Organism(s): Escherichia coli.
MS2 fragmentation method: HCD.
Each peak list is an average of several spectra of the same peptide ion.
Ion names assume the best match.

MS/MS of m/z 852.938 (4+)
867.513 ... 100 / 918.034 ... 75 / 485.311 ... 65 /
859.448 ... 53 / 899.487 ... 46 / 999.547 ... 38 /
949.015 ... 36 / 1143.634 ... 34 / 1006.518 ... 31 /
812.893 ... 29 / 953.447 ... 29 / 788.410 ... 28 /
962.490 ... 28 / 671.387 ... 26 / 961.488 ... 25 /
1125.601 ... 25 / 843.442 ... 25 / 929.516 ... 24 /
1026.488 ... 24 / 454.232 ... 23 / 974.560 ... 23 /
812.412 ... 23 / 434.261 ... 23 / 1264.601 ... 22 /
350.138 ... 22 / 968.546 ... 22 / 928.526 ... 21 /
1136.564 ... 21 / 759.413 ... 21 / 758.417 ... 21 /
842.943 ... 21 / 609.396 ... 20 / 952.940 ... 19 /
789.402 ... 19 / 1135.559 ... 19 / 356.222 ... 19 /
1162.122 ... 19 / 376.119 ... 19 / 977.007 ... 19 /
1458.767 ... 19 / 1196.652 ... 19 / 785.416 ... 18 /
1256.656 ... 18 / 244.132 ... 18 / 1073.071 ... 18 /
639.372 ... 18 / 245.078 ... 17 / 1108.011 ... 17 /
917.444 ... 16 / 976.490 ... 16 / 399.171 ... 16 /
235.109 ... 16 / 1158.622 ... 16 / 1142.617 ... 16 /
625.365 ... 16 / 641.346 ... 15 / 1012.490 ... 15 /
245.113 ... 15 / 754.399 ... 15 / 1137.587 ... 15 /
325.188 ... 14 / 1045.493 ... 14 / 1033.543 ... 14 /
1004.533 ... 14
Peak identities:
- 454.232: internal MGHK
- 641.346: b_5
- 788.410: b_6
- 789.402: b_6 13C
- 842.943: y_14 2+
- 843.442: y_14 2+ 13C
- 859.448: b_7
- 899.487: y_15 2+
- 949.015: y_16 2+
- 999.547: y_17 2+
- 1006.518: b_8
- 1073.071: y_18 2+
- 1125.601: y_9
- 1135.559: b_9
- 1136.564: b_9 13C
- 1137.587: y_19 2+
- 1256.656: y_10
- 1264.601: b_10
Peptide: LRQDQFAFEEFTVLDTVIMGHKELWEVK, very high, 99%
PTMs: none; Calculated monoisotopic mass: 3407.7224 Da; Bond coverage: 12 of 27